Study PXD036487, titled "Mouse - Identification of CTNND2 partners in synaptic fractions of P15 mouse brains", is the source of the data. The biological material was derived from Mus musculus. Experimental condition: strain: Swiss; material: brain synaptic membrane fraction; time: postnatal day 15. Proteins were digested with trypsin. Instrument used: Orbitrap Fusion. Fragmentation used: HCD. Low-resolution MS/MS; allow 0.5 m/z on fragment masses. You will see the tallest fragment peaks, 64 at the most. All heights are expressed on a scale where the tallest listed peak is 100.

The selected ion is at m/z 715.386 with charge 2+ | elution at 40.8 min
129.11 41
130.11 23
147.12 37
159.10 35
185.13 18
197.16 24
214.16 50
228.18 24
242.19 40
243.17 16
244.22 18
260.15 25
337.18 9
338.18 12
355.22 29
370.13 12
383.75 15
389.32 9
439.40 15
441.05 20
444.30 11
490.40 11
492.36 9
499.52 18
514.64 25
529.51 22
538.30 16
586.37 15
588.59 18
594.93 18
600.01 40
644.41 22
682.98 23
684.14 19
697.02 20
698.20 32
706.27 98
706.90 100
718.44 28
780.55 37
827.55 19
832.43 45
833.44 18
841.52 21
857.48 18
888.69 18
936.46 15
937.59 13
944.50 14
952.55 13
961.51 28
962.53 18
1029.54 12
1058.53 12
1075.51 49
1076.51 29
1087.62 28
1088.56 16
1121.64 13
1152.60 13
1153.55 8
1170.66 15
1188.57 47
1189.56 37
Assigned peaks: y1 147.12, y2 260.15, y7 718.44, y8 832.43, y9 961.51, y10 1075.51, y10 2+ 538.30, y11 1188.57, y11 2+ 594.93, b3 355.22, y1-H2O 129.11, y9-NH3 944.50, y10-NH3 1058.53, b3-H2O 337.18, b3-NH3 338.18, b11-H2O 1152.60, a2 214.16, b2 or y2-H2O 242.19, b11 or y11-H2O 1170.66, precursor-H2O 2+ 706.27, y8 M+1 833.44, y9 M+1 962.53, y10 M+1 1076.51, y11 M+1 1189.56
Hits:
  QLLNENSNSGIIK	0.99
Matched intensity: 46% | Backbone bonds with an ion: 7 of 12 | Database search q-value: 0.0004 | From protein: Adenylate cyclase type 8 (Adcy8, P97490) | Position in protein: 1208-1220 | Protein's organism: Mus musculus